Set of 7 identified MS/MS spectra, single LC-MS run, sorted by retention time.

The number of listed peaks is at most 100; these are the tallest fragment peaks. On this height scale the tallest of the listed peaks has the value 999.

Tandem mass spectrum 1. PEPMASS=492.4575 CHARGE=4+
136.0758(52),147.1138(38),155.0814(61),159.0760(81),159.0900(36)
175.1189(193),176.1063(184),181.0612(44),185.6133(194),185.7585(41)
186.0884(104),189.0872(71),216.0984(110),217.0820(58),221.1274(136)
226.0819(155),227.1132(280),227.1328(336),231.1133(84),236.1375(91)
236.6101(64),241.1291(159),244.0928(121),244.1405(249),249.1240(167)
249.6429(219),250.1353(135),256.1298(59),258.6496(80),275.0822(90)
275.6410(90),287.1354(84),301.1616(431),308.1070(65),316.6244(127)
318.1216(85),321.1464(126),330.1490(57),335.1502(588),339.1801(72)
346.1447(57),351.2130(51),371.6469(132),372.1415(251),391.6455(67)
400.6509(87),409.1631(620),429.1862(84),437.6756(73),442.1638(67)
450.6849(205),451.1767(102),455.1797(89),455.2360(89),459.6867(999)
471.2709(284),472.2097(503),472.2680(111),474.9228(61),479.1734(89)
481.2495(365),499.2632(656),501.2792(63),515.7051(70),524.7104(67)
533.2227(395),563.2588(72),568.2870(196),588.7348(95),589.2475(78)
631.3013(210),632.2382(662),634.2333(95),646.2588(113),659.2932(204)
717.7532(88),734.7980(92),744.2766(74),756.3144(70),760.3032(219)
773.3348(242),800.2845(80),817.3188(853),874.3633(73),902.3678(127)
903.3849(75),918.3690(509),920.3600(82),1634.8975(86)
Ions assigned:
175.1189	y(1) +R
335.1502	y(2) +C[Carbamidomethyl]
472.2097	y(3) +H
236.6101	y(3)²⁺
632.2382	y(4) +C[Carbamidomethyl]
316.6244	y(4)²⁺
760.3032	y(5) +Q
817.3188	y(6) +G
409.1631	y(6)²⁺
918.3690	y(7) +T
459.6867	y(7)²⁺
533.2227	y(8)²⁺ +F
244.1405	b(2) +SR
301.1616	b(3) +G
499.2632	b(5) +PT
250.1353	b(5)²⁺
659.2932	b(6) +C[Carbamidomethyl]
330.1490	b(6)²⁺
773.3348	b(7) +N
318.1216	y(2)-NH3
455.1797	y(3)-NH3
308.1070	y(4)-NH3²⁺
372.1415	y(5)-NH3²⁺
800.2845	y(6)-NH3
400.6509	y(6)-NH3²⁺
450.6849	y(7)-H2O²⁺
451.1767	y(7)-NH3²⁺
524.7104	y(8)-NH3²⁺
588.7348	y(9)-H2O²⁺
646.2588	y(10)-NH3²⁺
227.1132	b(2)-NH3
481.2495	b(5)-H2O
241.1291	b(5)-H2O²⁺
321.1464	b(6)-H2O²⁺
756.3144	b(7)-NH3
471.2709	a(5)
631.3013	a(6)
155.0814	int. GP
159.0760	int. TG
186.0884	int. GQ
216.0984	int. NE-CO
221.1274	int. FT-CO
226.0819	int. NE-H2O
231.1133	int. FT-H2O
244.0928	int. NE
249.1240	int. FT
256.1298	int. GPT
275.0822	int. C[Carbamidomethyl]N
287.1354	int. TGQ
Candidates:
1) SRGPTC[Carbamidomethyl]NEFTGQC[Carbamidomethyl]HC[Carbamidomethyl]R [0.99]
Measured neutral mass: 1965.801 Da; Residues the ladder does not order: S1-R2, P4-T5

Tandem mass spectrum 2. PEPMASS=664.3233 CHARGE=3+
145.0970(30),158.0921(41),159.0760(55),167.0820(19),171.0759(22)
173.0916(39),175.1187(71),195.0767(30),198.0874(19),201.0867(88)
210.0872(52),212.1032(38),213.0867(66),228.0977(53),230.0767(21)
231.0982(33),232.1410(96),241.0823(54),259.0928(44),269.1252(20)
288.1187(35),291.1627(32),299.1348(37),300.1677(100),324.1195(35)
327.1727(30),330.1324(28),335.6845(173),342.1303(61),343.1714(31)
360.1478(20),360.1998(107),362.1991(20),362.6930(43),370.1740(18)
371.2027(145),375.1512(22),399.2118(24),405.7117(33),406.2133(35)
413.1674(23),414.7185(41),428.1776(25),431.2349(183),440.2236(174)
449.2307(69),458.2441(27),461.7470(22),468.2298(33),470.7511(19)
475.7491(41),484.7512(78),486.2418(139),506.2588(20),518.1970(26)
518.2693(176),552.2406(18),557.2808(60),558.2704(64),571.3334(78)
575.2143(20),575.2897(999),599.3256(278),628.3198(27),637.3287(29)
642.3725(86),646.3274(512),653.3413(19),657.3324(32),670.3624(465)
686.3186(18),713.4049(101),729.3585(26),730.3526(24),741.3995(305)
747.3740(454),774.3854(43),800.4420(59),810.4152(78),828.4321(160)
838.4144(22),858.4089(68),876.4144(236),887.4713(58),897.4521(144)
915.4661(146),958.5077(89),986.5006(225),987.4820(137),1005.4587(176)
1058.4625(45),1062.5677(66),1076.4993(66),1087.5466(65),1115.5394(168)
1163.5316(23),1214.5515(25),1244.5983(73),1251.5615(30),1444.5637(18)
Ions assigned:
175.1187	y(1) +R
232.1410	y(2) +G
360.1998	y(3) +Q
431.2349	y(4) +A
518.2693	y(5) +S
575.2897	y(6) +G
646.3274	y(7) +A
747.3740	y(8) +T
876.4144	y(9) +E
1005.4587	y(10) +E
1076.4993	y(11) +A
1163.5316	y(12) +S
399.2118	b(4)
486.2418	b(5) +S
599.3256	b(6) +L
300.1677	b(6)²⁺
670.3624	b(7) +A
335.6845	b(7)²⁺
741.3995	b(8) +A
371.2027	b(8)²⁺
828.4321	b(9) +S
414.7185	b(9)²⁺
915.4661	b(10) +S
986.5006	b(11) +A
1115.5394	b(12) +E
558.2704	b(12)²⁺
1244.5983	b(13) +E
158.0921	y(1)-NH3
343.1714	y(3)-NH3
557.2808	y(6)-H2O
628.3198	y(7)-H2O
729.3585	y(8)-H2O
730.3526	y(8)-NH3
858.4089	y(9)-H2O
468.2298	b(5)-H2O
291.1627	b(6)-H2O²⁺
653.3413	b(7)-NH3
327.1727	b(7)-NH3²⁺
362.1991	b(8)-H2O²⁺
362.6930	b(8)-NH3²⁺
810.4152	b(9)-H2O
405.7117	b(9)-H2O²⁺
406.2133	b(9)-NH3²⁺
897.4521	b(10)-H2O
449.2307	b(10)-H2O²⁺
484.7512	b(11)-H2O²⁺
458.2441	a(5)
571.3334	a(6)
642.3725	a(7)
713.4049	a(8)
800.4420	a(9)
887.4713	a(10)
958.5077	a(11)
1087.5466	a(12)
145.0970	int. TA-CO
159.0760	int. AS
173.0916	int. TA
201.0867	int. AE
213.0867	int. ET-H2O
231.0982	int. ET
241.0823	int. EE-H2O
259.0928	int. EE
288.1187	int. SAE
330.1324	int. AEE
375.1512	int. SSAE
Candidates:
1) RAGNSLAASSAEETAGSAQGR [0.99]
Measured neutral mass: 1989.948 Da; Residues the ladder does not order: R1-N4

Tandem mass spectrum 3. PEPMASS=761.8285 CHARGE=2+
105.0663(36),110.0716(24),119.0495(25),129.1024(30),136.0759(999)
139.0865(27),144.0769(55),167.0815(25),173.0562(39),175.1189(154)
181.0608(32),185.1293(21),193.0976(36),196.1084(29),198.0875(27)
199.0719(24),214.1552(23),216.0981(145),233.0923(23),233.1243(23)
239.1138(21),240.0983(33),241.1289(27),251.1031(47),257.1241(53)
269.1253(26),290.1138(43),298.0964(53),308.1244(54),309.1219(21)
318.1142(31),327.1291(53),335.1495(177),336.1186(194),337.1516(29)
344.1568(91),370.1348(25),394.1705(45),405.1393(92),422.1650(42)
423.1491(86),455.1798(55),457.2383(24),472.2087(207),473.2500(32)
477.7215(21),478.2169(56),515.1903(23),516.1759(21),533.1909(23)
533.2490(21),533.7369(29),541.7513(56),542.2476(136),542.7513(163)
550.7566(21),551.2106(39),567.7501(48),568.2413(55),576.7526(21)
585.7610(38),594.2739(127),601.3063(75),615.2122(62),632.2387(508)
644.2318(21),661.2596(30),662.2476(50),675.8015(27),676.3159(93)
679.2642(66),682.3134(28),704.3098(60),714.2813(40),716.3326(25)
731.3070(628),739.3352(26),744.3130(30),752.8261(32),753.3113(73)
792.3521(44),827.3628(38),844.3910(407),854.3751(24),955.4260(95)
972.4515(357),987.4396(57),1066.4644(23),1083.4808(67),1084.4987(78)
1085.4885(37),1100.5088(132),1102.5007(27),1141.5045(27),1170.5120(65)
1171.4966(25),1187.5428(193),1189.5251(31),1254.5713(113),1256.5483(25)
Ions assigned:
175.1189	y(1) +R
335.1495	y(2) +C[Carbamidomethyl]
472.2087	y(3) +H
632.2387	y(4) +C[Carbamidomethyl]
731.3070	y(5) +V
844.3910	y(6) +I
972.4515	y(7) +Q
1100.5088	y(8) +Q
550.7566	y(8)²⁺
1187.5428	y(9) +S
594.2739	y(9)²⁺
675.8015	y(10)²⁺ +Y
704.3098	y(11)²⁺ +G
173.0562	b(2) +DG
336.1186	b(3) +Y
423.1491	b(4) +S
551.2106	b(5) +Q
679.2642	b(6) +Q
792.3521	b(7) +I
455.1798	y(3)-NH3
615.2122	y(4)-NH3
714.2813	y(5)-NH3
827.3628	y(6)-NH3
955.4260	y(7)-NH3
478.2169	y(7)-NH3²⁺
1083.4808	y(8)-NH3
542.2476	y(8)-NH3²⁺
405.1393	b(4)-H2O
661.2596	b(6)-H2O
662.2476	b(6)-NH3
308.1244	a(3)
752.8261	precursor-H2O²⁺
753.3113	precursor-NH3²⁺
198.0875	int. SQ-H2O
216.0981	int. SQ
233.0923	int. YS-H2O
251.1031	int. YS
257.1241	int. QQ
298.0964	int. C[Carbamidomethyl]H
344.1568	int. SQQ
457.2383	int. SQQI
110.0716	immonium H
136.0759	immonium Y
542.7513	y(8)-NH3²⁺+i
Candidates:
1) DGYSQQIVC[Carbamidomethyl]HC[Carbamidomethyl]R [0.99]
Measured neutral mass: 1521.642 Da; Residues the ladder does not order: none

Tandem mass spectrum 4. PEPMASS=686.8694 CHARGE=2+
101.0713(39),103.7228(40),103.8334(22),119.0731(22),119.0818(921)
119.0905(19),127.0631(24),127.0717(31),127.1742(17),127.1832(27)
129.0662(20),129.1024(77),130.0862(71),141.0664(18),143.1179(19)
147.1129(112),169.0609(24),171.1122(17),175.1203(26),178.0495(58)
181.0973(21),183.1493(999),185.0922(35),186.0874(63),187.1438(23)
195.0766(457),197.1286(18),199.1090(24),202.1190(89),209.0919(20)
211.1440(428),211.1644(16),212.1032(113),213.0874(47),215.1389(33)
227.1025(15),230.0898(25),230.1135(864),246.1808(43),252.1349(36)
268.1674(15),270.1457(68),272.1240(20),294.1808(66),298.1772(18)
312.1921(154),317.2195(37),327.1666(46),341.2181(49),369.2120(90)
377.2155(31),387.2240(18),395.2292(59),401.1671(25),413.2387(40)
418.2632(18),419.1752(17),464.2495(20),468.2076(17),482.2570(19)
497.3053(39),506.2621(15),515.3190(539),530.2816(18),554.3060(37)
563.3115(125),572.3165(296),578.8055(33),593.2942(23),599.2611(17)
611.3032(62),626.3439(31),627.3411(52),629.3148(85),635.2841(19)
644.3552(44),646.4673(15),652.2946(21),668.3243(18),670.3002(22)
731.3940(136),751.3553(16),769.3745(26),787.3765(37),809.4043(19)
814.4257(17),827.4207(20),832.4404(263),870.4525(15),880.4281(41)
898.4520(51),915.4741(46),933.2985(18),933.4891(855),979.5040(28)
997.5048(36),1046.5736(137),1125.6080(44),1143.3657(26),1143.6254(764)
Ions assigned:
147.1129	y(1) +K
246.1808	y(2) +V
317.2195	y(3) +A
418.2632	y(4) +T
515.3190	y(5) +P
644.3552	y(6) +E
731.3940	y(7) +S
832.4404	y(8) +T
933.4891	y(9) +T
1046.5736	y(10) +I
1143.6254	y(11) +P
572.3165	y(11)²⁺
230.1135	b(2) +TQ
327.1666	b(3) +P
129.1024	y(1)-H2O
130.0862	y(1)-NH3
497.3053	y(5)-H2O
627.3411	y(6)-NH3
814.4257	y(8)-H2O
915.4741	y(9)-H2O
1125.6080	y(11)-H2O
563.3115	y(11)-H2O²⁺
212.1032	b(2)-H2O
213.0874	b(2)-NH3
202.1190	a(2)
143.1179	int. AV-CO
171.1122	int. AV
181.0973	int. PT-H2O
183.1493	int. PI-CO
187.1438	int. IT-CO
197.1286	int. IT-H2O
199.1090	int. PT
209.0919	int. EP-H2O
211.1440	int. PI
215.1389	int. IT
227.1025	int. EP
252.1349	int. PTA-H2O
270.1457	int. PTA
294.1808	int. PIT-H2O
312.1921	int. PIT
369.2120	int. PTAV
413.2387	int. PITT
419.1752	int. TTSE
629.3148	int. PITTSE
101.0713	immonium Q
Candidates:
1) TQPITTSEPTAVK [0.99]
Measured neutral mass: 1371.724 Da; Residues the ladder does not order: T1-Q2

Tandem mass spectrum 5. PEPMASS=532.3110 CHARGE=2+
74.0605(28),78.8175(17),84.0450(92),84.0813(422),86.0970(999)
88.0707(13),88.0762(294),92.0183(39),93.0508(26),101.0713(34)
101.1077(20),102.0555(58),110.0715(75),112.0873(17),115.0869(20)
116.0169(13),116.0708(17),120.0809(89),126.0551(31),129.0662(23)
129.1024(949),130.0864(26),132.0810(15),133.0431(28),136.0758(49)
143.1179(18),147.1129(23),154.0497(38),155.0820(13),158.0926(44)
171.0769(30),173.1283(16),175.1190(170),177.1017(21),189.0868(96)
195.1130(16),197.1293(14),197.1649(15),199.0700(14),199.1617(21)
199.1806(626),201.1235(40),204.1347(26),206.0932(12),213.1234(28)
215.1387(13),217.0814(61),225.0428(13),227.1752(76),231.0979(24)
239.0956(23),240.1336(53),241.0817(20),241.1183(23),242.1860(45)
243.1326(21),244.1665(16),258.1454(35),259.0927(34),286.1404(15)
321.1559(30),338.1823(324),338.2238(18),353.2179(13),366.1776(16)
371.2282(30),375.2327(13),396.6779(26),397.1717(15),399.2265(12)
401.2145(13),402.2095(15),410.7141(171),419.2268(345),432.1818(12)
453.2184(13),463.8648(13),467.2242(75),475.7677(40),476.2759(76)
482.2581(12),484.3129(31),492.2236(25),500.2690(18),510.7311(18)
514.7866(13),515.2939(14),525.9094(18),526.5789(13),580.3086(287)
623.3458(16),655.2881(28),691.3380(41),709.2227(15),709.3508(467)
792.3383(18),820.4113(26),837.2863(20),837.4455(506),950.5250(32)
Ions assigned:
175.1190	y(1) +R
338.1823	y(2) +Y
467.2242	y(3) +E
580.3086	y(4) +I
709.3508	y(5) +E
837.4455	y(6) +K
419.2268	y(6)²⁺
950.5250	y(7) +I
475.7677	y(7)²⁺
227.1752	b(2) +LI
484.3129	b(4) +KE
158.0926	y(1)-NH3
321.1559	y(2)-NH3
691.3380	y(5)-H2O
820.4113	y(6)-NH3
410.7141	y(6)-NH3²⁺
199.1806	a(2)
215.1387	int. EI-CO
240.1336	int. KE-H2O
242.1860	int. IK
243.1326	int. EI
258.1454	int. KE
353.2179	int. IKE-H2O
371.2282	int. IKE
500.2690	int. KEIE
84.0450	immonium E-H2O
84.0813	immonium K-NH3
86.0970	immonium L/I
101.1077	immonium K
102.0555	immonium E
112.0873	immonium R-NH3
136.0758	immonium Y
Candidates:
1) LIKEIEYR [0.99]
Measured neutral mass: 1062.607 Da; Residues the ladder does not order: none

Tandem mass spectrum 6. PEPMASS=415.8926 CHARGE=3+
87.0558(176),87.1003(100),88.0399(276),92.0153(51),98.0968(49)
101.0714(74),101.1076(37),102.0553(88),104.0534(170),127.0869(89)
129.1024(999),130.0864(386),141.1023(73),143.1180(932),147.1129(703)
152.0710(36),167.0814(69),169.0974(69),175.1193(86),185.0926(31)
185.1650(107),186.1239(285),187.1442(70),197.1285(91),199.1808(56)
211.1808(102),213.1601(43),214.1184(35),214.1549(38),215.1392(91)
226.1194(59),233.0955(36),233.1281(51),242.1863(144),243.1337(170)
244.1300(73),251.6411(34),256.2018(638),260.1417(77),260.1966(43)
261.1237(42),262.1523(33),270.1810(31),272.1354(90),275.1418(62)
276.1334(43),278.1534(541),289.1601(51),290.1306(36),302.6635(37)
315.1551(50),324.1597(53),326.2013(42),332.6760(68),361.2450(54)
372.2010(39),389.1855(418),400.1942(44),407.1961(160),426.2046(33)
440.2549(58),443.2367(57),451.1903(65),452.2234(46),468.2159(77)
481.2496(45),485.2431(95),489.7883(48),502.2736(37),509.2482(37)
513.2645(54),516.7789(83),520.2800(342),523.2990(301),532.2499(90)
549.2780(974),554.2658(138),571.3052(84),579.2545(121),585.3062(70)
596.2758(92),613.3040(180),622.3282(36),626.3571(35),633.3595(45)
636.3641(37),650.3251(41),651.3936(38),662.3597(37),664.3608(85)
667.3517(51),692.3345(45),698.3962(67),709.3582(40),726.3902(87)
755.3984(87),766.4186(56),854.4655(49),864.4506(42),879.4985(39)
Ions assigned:
147.1129	y(1) +K
278.1534	y(2) +M
407.1961	y(3) +E
520.2800	y(4) +I
633.3595	y(5) +L
516.7789	y(8)²⁺ +RDQ
214.1184	b(2) +NV
485.2431	b(4) +RD
613.3040	b(5) +Q
726.3902	b(6) +L
129.1024	y(1)-H2O
130.0864	y(1)-NH3
260.1417	y(2)-H2O
261.1237	y(2)-NH3
389.1855	y(3)-H2O
502.2736	y(4)-H2O
251.6411	y(4)-H2O²⁺
468.2159	b(4)-NH3
596.2758	b(5)-NH3
709.3582	b(6)-NH3
87.0558	a(1)
186.1239	a(2)
585.3062	a(5)
698.3962	a(6)
400.1942	int. RDQ
88.0399	immonium D
101.0714	immonium Q
101.1076	immonium K
102.0553	immonium E
104.0534	immonium M
Candidates:
1) NVRDQLIEMK [0.99]
Measured neutral mass: 1244.656 Da; Residues the ladder does not order: N1-V2, R3-D4

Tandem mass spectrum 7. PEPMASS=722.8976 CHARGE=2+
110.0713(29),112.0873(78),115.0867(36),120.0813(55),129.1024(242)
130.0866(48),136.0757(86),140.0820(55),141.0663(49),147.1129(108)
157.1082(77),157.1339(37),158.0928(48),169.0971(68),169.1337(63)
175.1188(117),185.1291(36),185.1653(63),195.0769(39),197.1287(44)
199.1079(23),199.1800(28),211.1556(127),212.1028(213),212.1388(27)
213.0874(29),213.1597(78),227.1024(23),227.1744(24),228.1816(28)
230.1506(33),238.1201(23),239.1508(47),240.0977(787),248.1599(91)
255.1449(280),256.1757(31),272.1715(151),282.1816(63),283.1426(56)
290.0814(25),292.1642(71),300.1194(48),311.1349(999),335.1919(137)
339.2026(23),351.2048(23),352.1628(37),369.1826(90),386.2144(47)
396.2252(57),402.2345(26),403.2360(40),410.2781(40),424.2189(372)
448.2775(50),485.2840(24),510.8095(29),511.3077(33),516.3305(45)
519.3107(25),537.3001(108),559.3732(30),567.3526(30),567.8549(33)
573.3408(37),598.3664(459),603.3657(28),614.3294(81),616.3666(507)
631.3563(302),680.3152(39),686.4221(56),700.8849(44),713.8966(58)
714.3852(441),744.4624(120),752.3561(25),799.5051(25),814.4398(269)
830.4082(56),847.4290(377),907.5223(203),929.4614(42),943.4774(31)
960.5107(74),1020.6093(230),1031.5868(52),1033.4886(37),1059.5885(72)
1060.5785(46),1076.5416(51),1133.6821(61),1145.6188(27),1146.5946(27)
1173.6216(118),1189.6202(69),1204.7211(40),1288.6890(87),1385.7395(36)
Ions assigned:
175.1188	y(1) +R
272.1715	y(2) +P
386.2144	y(3) +N
485.2840	y(4) +V
598.3664	y(5) +L
814.4398	y(7) +TD
929.4614	y(8) +D
1076.5416	y(9) +F
1189.6202	y(10) +L
1288.6890	y(11) +V
256.1757	b(2) +RV
516.3305	b(4) +LF
631.3563	b(5) +D
847.4290	b(7) +TD
424.2189	b(7)²⁺
960.5107	b(8) +L
1059.5885	b(9) +V
1173.6216	b(10) +N
157.1082	y(1)-H2O
158.0928	y(1)-NH3
255.1449	y(2)-NH3
239.1508	b(2)-NH3
614.3294	b(5)-NH3
830.4082	b(7)-NH3
228.1816	a(2)
1031.5868	a(9)
713.8966	precursor-H2O²⁺
714.3852	precursor-NH3²⁺
112.0873	immonium R-NH3
120.0813	immonium F
Candidates:
1) RVLFDTDLVNPR [0.99]
Measured neutral mass: 1443.781 Da; Residues the ladder does not order: T6-D7

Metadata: The sample originates from Sus scrofa domesticus. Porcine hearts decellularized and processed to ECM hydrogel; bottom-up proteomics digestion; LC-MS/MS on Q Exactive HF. Sample conditions: material: decellularized heart extracellular matrix hydrogel. Peptides were produced with trypsin as the protease. Instrument and fragmentation method: Q Exactive HF, HCD.